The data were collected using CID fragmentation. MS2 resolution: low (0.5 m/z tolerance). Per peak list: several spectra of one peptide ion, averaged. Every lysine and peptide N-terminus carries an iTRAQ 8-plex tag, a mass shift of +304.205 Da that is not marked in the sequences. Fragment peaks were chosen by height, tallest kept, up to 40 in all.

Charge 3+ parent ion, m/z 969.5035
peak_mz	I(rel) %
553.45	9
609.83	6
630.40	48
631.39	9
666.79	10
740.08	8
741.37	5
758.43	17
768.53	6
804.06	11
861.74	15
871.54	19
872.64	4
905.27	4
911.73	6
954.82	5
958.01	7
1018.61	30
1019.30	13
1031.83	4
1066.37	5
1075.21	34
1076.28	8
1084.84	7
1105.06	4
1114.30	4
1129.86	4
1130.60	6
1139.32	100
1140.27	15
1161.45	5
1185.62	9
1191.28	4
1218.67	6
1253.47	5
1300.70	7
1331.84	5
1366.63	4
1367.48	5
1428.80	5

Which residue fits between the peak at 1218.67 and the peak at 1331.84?
The gap comes to 113.17. The residue that fits is leucine or isoleucine (L/I), residue mass 113.08.

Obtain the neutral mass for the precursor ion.
The calculation (m/z − 1.00728) × 3 returns 2905.489 Da.

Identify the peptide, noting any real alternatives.
AQEMFGHLLFGADTNVIQPMNIR, 0.99

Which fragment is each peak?
b7++ = 553.45, b8++ = 609.83, y5 = 630.40, y5 isotope = 631.39, b10++ = 740.08, y6-NH3 = 741.37, y6 = 758.43, b11++ = 768.53, b12++ = 804.06, b13++ = 861.74, y7 = 871.54, y7 isotope = 872.64, b16++ = 1018.61, b17++ = 1075.21, b18++ = 1139.32, y10 = 1185.62, b8 = 1218.67, b20++ = 1253.47, y11 = 1300.70, b9 = 1331.84, y13 = 1428.80